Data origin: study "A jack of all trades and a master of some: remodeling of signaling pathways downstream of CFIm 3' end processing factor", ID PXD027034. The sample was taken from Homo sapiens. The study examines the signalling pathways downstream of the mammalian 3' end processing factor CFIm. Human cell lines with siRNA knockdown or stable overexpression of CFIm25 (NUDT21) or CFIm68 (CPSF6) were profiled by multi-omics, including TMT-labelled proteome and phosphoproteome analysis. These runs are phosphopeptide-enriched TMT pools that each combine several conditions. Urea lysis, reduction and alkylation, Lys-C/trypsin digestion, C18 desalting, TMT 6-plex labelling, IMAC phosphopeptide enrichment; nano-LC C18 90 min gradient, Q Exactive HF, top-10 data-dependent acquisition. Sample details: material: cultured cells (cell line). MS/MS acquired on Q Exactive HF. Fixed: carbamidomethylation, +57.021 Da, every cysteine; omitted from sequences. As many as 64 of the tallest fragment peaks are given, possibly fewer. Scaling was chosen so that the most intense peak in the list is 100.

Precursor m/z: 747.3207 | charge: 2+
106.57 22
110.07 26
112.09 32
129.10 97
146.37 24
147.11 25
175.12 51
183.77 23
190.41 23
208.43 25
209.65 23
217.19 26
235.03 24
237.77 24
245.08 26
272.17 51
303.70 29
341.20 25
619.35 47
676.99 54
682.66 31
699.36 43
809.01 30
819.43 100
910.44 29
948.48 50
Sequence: unidentified
Measured neutral mass: 1492.627 Da